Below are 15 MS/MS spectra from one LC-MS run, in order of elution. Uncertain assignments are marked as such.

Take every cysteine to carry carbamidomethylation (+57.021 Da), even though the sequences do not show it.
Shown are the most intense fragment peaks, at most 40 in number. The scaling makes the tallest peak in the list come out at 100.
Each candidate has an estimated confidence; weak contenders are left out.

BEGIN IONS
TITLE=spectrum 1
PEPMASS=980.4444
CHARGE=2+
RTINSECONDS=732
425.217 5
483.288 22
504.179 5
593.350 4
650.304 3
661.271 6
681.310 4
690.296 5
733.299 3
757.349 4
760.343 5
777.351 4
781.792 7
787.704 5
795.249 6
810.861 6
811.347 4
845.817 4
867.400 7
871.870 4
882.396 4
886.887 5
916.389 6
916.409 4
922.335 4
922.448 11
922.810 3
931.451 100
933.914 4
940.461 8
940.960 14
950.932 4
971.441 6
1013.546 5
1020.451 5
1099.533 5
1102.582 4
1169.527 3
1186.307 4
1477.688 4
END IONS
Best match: KLS[Phospho]HDAESEREDPAPAK (90%)
Calculated monoisotopic mass: 1958.8735 Da | Matched intensity: 52% | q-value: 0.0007 | Source protein: Ras-responsive element-binding protein 1 (RREB1, Q92766) | Taxon: Homo sapiens | Measured neutral mass: 1958.874 Da
Peaks accounted for: 483.288: y5; 1099.533: y10; 650.304: y12++ +AE; 916.389: y16++; 661.271: b5; 871.870: b15++; 810.861: y15-H3PO4++; 867.400: y16-H3PO4++; 931.451: prec-H3PO4++; 971.441: prec-H2O++

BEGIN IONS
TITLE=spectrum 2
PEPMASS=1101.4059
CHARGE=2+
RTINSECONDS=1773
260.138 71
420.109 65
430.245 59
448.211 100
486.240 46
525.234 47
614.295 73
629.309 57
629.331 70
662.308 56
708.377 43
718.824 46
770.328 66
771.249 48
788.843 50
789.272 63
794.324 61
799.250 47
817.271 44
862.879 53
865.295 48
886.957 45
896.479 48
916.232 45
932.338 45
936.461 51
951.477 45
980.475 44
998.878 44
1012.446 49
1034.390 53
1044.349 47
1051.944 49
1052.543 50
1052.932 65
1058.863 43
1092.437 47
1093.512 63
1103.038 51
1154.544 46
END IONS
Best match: T[Phospho]WDDDSDPESETDPDAQAK (45%) / TWDDDS[Phospho]DPESETDPDAQAK (5%)
The fragments leave the site open.
Measured neutral mass: 2200.797 Da
Peaks accounted for for the leading candidate: 629.331: y6; 794.324: y15-NH3++; 817.271: b7-H3PO4

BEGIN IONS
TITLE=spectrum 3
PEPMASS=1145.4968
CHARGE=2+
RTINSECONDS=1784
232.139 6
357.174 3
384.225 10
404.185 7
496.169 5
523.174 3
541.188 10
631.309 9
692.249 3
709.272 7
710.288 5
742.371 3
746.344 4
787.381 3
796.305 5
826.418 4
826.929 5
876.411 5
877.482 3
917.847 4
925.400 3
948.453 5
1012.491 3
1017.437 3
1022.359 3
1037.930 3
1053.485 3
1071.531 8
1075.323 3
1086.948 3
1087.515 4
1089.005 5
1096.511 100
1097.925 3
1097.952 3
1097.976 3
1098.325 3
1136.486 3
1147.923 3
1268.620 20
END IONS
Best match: [Acetyl]-S[Phospho]GEENPASKPTPVQDVQGDGR (90%)
Calculated monoisotopic mass: 2288.9910 Da | Matched intensity: 65% | Source protein: Platelet-activating factor acetylhydrolase IB subunit alpha1 (PAFAH1B3, Q15102) | Taxon: Homo sapiens | Measured neutral mass: 2288.979 Da
Peaks accounted for: 232.139: y2 +GR; 404.185: y4 +GD; 631.309: y6 +VQ; 746.344: y7 +D; 1268.620: y12; 742.371: y14++ +SK; 826.418: y16++ +PA; 1012.491: y19++ +EEN; 1022.359: b9; 1053.485: y10-NH3; 541.188: b5-H3PO4; 709.272: b7-H3PO4; 796.305: b8-H3PO4; 1096.511: prec-H3PO4++; 1136.486: prec-H2O++

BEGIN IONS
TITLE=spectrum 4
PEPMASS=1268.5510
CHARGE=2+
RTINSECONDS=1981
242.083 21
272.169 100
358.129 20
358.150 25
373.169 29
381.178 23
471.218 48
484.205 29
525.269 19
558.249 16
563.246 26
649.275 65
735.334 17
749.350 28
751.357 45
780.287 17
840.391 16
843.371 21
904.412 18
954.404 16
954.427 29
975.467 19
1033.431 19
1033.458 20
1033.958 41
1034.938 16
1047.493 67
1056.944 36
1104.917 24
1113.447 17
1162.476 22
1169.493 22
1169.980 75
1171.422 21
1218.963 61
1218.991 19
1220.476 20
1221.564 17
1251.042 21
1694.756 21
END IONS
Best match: AGDNIPEEQPVAST[Phospho]PTTVSDGENK (65%) / AGDNIPEEQPVAS[Phospho]TPTTVSDGENK (25%)
The fragments leave the site open.
Source protein: Thioredoxin-related transmembrane protein 2 (TMX2, Q9Y320) | Taxon: Homo sapiens | Measured neutral mass: 2535.087 Da
Peaks accounted for for the leading candidate: 649.275: y6; 1047.493: y10; 1033.458: y19++; 358.129: b4; 471.218: b5 +I; 954.427: b9; 1221.564: b12 +PVA; 373.169: y3-NH3; 484.205: internal PEEQ; 1033.958: y19++ isotope

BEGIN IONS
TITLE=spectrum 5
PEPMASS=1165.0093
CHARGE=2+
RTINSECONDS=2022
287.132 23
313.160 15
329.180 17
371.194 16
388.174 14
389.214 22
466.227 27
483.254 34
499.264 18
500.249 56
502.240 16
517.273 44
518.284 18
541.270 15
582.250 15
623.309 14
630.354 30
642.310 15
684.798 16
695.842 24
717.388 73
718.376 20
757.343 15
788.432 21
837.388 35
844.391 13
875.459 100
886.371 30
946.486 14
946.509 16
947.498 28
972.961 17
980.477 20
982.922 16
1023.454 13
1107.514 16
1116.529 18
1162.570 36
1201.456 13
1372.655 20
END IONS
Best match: TANLTGTDS[Phospho]PETDASASLQQNK (80%)
Measured neutral mass: 2328.004 Da
Peaks accounted for: 389.214: y3 +QNK; 517.273: y4 +Q; 630.354: y5 +L; 717.388: y6 +S; 788.432: y7 +A; 875.459: y8 +S; 946.486: y9 +A; 1162.570: y11 +TD; 886.371: y16++; 287.132: b3 +TAN; 499.264: y4-H2O; 500.249: y4-NH3; 837.388: y16-H3PO4++; 972.961: y19-H3PO4++; 483.254: b5-H2O; 642.310: b7-NH3; 757.343: b8-NH3; 329.180: internal NLT

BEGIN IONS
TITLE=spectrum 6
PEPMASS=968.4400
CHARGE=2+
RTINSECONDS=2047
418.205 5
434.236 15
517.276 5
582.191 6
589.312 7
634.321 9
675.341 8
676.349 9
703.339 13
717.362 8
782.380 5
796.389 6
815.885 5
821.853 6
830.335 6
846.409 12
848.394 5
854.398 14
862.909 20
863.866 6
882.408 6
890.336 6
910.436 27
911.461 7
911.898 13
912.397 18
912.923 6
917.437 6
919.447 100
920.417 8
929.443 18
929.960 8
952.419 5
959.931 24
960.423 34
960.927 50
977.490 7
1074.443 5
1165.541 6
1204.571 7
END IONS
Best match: IPASQHTQNWS[Phospho]ATWTK (40%) / IPASQHTQNWSAT[Phospho]WTK (40%) / IPASQHTQNWSATWT[Phospho]K (10%)
The fragments leave the site open.
Source protein: Vinexin (SORBS3, O60504) | Taxon: Homo sapiens | Measured neutral mass: 1934.865 Da
Peaks accounted for for the leading candidate: 434.236: y3 +WTK; 911.898: y15++; 634.321: b6; 977.490: b9 +TQN; 517.276: y4-H2O; 675.341: y6-H3PO4; 1204.571: y10-H3PO4; 862.909: y15-H3PO4++; 717.362: b7-H2O; 846.409: b8-NH3; 919.447: prec-H3PO4++; 959.931: prec-NH3++; 912.397: y15++ isotope

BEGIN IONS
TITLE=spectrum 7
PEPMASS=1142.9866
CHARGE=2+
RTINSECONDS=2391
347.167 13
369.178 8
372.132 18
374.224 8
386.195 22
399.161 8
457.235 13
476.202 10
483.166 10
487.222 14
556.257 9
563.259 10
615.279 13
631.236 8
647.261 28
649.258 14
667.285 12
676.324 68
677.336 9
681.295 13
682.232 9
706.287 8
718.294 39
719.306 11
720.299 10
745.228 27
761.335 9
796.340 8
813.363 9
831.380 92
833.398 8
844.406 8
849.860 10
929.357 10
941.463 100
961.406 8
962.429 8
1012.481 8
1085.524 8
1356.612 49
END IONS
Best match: AFQS[Phospho]ACALPSCAPPAPSSTER (90%)
Calculated monoisotopic mass: 2283.9654 Da | Matched intensity: 62% | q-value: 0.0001 | Source protein: TBC1 domain family member 14 (TBC1D14, Q9P2M4) | Taxon: Homo sapiens | Measured neutral mass: 2283.959 Da
Peaks accounted for: 676.324: y6; 844.406: y8 +PA; 941.463: y9 +P; 1012.481: y10 +A; 1356.612: y13 +PSC; 347.167: b3 +AFQ; 745.228: b6 +S[Phospho]AC; 929.357: b8 +AL; 961.406: y18-NH3++; 487.222: b5-H3PO4; 647.261: b6-H3PO4; 718.294: b7-H3PO4; 831.380: b8-H3PO4

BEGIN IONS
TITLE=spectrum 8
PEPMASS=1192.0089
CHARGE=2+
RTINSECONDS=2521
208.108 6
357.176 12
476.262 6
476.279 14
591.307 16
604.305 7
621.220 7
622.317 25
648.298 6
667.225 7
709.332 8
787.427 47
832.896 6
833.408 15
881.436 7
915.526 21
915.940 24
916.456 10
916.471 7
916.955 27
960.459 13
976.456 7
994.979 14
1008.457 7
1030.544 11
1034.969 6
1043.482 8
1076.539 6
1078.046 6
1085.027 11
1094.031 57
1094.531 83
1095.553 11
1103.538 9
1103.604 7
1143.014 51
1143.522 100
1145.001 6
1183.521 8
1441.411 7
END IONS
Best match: S[Phospho]ISSPS[Phospho]VSSETMDKPVDLSTR (35%) / SISS[Phospho]PS[Phospho]VSSETMDKPVDLSTR (20%) / SIS[Phospho]SPS[Phospho]VSSETMDKPVDLSTR (5%)
The fragments leave the site open.
Measured neutral mass: 2382.003 Da
Peaks accounted for for the leading candidate: 476.279: y4; 591.307: y5 +D; 787.427: y7 +PV; 915.526: y8 +K; 1030.544: y9 +D; 832.896: y15++; 1008.457: y18++ +SPS[Phospho]; 915.940: y17-H3PO4++; 357.176: b4-H3PO4; 621.220: b6-H3PO4; 1143.014: prec-H3PO4++; 1143.522: prec-H3PO4++ isotope

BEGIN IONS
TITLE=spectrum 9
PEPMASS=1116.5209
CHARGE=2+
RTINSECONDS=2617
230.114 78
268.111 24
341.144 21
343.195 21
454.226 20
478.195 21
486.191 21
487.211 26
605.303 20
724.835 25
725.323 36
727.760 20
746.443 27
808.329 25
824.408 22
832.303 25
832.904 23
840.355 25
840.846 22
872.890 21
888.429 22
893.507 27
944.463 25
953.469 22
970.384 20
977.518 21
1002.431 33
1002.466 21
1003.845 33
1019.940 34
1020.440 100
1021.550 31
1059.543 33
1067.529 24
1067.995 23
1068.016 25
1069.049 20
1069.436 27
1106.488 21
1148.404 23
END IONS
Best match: SAALQSTQS[Phospho]QEEFKLEDLK (40%) / SAALQS[Phospho]TQSQEEFKLEDLK (10%) / SAALQST[Phospho]QSQEEFKLEDLK (10%)
The fragments leave the site open.
Measured neutral mass: 2231.027 Da
Peaks accounted for for the leading candidate: 1021.550: y8; 230.114: b3 +SAA; 343.195: b4 +L; 872.890: y14-NH3++; 454.226: b5-NH3; 1067.529: prec-H3PO4++

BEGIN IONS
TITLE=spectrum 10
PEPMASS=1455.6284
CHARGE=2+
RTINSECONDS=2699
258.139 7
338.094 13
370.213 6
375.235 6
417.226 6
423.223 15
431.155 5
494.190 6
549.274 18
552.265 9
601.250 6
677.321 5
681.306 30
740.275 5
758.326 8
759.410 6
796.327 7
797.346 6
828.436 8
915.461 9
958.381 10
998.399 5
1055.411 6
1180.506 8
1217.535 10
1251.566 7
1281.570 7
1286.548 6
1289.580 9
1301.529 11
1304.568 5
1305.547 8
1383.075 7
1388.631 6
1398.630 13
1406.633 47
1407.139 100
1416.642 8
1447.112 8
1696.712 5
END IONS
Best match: SFGTRPLS[Phospho]SGFSPEEAQQQDEEFEK (50%) / SFGTRPLSS[Phospho]GFSPEEAQQQDEEFEK (45%)
The fragments leave the site open.
Source protein: 182 kDa tankyrase-1-binding protein (TNKS1BP1, Q9C0C2) | Taxon: Homo sapiens | Measured neutral mass: 2909.242 Da
Peaks accounted for for the leading candidate: 423.223: y3 +FEK; 552.265: y4 +E; 681.306: y5 +E; 796.327: y6 +D; 1180.506: y9 +QQQ; 1251.566: y10 +A; 549.274: b5; 759.410: b7 +PL; 1217.535: b11; 1304.568: b12 +S; 1301.529: y22-NH3++; 1289.580: y23-H3PO4++; 828.436: b8-H3PO4; 915.461: b9-H3PO4; 1286.548: b12-H2O; 1406.633: prec-H3PO4++; 1447.112: prec-NH3++; 1407.139: prec-H3PO4++ isotope

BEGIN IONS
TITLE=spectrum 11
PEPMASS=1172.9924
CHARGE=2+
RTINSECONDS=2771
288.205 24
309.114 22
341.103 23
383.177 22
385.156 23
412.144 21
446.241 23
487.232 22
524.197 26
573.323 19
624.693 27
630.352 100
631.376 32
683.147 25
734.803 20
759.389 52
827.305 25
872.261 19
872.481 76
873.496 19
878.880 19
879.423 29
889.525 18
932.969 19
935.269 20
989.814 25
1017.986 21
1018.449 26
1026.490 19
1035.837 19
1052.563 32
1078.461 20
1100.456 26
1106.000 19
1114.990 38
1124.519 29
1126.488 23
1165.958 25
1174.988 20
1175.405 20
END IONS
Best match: ELDDSSSESS[Phospho]DLQLEGPSTLR (25%) / ELDDSSSES[Phospho]SDLQLEGPSTLR (15%) / ELDDSSS[Phospho]ESSDLQLEGPSTLR (5%) / ELDDSS[Phospho]SESSDLQLEGPSTLR (5%)
The fragments leave the site open.
Measured neutral mass: 2343.970 Da
Peaks accounted for for the leading candidate: 288.205: y2 +LR; 630.352: y6; 759.389: y7 +E; 872.481: y8 +L

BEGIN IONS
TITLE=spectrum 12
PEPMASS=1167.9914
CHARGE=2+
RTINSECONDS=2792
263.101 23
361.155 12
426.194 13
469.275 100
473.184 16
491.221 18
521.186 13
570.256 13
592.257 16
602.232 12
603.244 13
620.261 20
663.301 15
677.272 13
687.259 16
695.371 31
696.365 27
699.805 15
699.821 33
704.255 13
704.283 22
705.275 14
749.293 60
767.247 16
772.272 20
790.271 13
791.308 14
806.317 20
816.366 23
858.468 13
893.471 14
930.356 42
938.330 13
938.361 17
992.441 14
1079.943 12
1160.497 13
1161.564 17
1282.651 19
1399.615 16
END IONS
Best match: FDLDEEMGPPGSS[Phospho]PTPEPPQK (70%) / FDLDEEMGPPGS[Phospho]SPTPEPPQK (20%)
The fragments leave the site open.
Source protein: Endonuclease 8-like 2 (NEIL2, Q969S2) | Taxon: Homo sapiens | Measured neutral mass: 2333.968 Da
Peaks accounted for for the leading candidate: 469.275: y4; 695.371: y6 +PE; 893.471: y8 +PT; 699.821: y13++; 263.101: b2 +FD; 491.221: b4 +LD; 620.261: b5 +E; 749.293: b6 +E; 592.257: a5; 473.184: internal DLDE

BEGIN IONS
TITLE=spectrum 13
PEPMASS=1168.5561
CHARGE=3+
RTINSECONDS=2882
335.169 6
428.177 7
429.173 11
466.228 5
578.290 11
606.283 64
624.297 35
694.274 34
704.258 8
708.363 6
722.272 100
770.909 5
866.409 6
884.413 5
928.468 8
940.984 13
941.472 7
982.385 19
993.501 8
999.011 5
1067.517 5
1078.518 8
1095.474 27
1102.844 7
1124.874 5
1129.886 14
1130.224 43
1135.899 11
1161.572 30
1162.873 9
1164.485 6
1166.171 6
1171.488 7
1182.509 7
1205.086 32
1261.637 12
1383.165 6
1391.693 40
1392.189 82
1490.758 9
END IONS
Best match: AEASS[Phospho]PVPYLSPETNPASSTSAVNHNVNLTNVR (45%) / AEAS[Phospho]SPVPYLSPETNPASSTSAVNHNVNLTNVR (10%)
The fragments leave the site open.
Measured neutral mass: 3502.646 Da
Peaks accounted for for the leading candidate: 940.984: y18++; 1161.572: y22++; 1205.086: y23++ +S; 1261.637: y24++ +L; 1391.693: y26++ +PY; 722.272: b7; 982.385: b9 +PY; 1095.474: b10 +L; 1182.509: b11 +S; 1383.165: y26-NH3++; 428.177: b5-H3PO4; 624.297: b7-H3PO4; 704.258: b7-H2O; 884.413: b9-H3PO4; 1164.485: b11-H2O; 1135.899: prec-H3PO4+++; 1162.873: prec-NH3+++; 1392.189: y26++ isotope

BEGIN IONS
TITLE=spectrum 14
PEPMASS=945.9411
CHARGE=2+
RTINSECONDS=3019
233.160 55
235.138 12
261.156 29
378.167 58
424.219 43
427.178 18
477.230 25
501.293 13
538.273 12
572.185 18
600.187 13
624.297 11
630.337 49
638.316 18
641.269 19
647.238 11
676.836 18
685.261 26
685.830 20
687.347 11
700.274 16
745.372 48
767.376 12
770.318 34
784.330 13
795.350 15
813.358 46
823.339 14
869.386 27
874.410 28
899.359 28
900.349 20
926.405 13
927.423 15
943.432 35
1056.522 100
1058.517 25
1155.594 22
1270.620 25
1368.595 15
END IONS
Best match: FIYVDVLS[Phospho]EDEEKPK (99%)
Calculated monoisotopic mass: 1889.8700 Da | Matched intensity: 55% | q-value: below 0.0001 | Source protein: SAM and SH3 domain-containing protein 1 (SASH1, O94885) | Taxon: Homo sapiens | Measured neutral mass: 1889.868 Da
Peaks accounted for: 501.293: y4; 630.337: y5 +E; 745.372: y6 +D; 874.410: y7 +E; 1368.595: y11; 261.156: b2 +FI; 424.219: b3 +Y; 638.316: b5 +VD; 943.432: y8-H3PO4; 1056.522: y9-H3PO4; 1155.594: y10-H3PO4; 1270.620: y11-H3PO4; 233.160: a2; 378.167: internal YVD; 477.230: internal YVDV

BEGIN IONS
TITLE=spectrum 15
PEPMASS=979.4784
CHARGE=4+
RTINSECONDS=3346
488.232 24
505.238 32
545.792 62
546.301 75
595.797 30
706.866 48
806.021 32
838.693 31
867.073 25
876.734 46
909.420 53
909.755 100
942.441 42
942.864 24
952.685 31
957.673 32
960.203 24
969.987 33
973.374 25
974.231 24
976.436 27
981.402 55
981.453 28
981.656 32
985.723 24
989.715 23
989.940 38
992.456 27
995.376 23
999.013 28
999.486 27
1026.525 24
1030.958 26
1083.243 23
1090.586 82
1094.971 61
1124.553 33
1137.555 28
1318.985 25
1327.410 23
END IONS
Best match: S[Phospho]VHPNLPSDKSQDATSSSAAQPEVIVVPLYLVNTDR (25%) / SVHPNLPS[Phospho]DKSQDATSSSAAQPEVIVVPLYLVNTDR (10%) / SVHPNLPSDKSQDATS[Phospho]SSAAQPEVIVVPLYLVNTDR (5%) / SVHPNLPSDKSQDATSSS[Phospho]AAQPEVIVVPLYLVNTDR (5%)
The fragments leave the site open.
Measured neutral mass: 3913.884 Da
Peaks accounted for for the leading candidate: 505.238: y4; 1090.586: y9; 545.792: y9++; 1030.958: b20++; 1094.971: b21++ +Q; 838.693: b24+++ +PEV; 909.420: b26+++ +IV; 942.441: b27+++ +V; 1137.555: b32+++; 909.755: b26+++ isotope

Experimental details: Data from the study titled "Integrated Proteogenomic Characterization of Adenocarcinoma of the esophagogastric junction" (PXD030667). Material from Homo sapiens was analysed. Proteolytic enzyme: trypsin. What were the spectra measured on? autoflex.